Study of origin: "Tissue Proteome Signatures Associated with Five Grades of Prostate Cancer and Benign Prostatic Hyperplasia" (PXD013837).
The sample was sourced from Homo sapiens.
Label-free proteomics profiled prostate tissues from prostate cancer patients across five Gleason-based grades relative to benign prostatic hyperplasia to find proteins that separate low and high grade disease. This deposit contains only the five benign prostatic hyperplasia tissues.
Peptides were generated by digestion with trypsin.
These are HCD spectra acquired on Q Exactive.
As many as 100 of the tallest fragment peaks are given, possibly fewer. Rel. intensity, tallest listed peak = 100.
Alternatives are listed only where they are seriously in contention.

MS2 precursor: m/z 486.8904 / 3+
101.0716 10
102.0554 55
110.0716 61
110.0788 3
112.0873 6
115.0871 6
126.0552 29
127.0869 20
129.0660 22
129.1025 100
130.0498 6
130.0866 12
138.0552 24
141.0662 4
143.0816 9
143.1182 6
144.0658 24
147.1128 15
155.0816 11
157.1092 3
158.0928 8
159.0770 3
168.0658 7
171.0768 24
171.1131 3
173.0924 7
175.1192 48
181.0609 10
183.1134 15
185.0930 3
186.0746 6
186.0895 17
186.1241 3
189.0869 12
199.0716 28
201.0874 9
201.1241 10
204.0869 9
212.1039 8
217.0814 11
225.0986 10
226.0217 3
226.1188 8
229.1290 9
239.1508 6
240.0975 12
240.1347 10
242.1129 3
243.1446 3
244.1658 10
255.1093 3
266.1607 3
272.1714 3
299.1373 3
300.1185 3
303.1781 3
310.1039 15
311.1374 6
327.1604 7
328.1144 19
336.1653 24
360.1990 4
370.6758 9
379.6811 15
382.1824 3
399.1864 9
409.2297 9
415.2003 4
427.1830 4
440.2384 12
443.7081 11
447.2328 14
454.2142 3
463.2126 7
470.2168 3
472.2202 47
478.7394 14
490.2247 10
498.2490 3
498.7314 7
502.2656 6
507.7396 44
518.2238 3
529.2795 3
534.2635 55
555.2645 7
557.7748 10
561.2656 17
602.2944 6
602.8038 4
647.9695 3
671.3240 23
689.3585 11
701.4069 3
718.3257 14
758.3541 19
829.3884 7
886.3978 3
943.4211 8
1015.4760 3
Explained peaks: 175.1192 (y1), 303.1781 (y2), 360.1990 (y3), 447.2328 (y4), 534.2635 (y5), 671.3240 (y6), 336.1653 (y6++), 758.3541 (y7), 379.6811 (y7++), 829.3884 (y8), 415.2003 (y8++), 443.7081 (y9++), 472.2202 (y10++), 507.7396 (y11++), 217.0814 (b2), 157.1092 (y1-H2O), 158.0928 (y1-NH3), 327.1604 (y6-H2O++), 370.6758 (y7-H2O++), 498.7314 (y11-H2O++), 199.0716 (b2-H2O), 328.1144 (b3-H2O), 427.1830 (b4-H2O), 102.0554 (a1), 189.0869 (a2), 129.0660 (AG internal), 141.0662 (AS-H2O internal), 143.1182 (VA-CO internal), 159.0770 (AS internal), 171.1131 (VA internal), 186.0895 (GQ internal), 225.0986 (SH internal), 101.0716 (Imm-Q), 110.0716 (Imm-H), 112.0873 (Imm-R-NH3)
ID: ESEVAGGASHSSGQR
Estimated confidence: 99%
PTMs: none
Elemental formula: C56H91N21O25
Calculated mass: 1457.6495 Da
Precursor error: -0.1 ppm
Intensity explained: 49%
Cleavages seen: 12 of 14
Protein match: Synemin (SYNM, O15061)
Protein's organism: Homo sapiens
Residues whose order the peaks leave open: E1-S2, E3-V4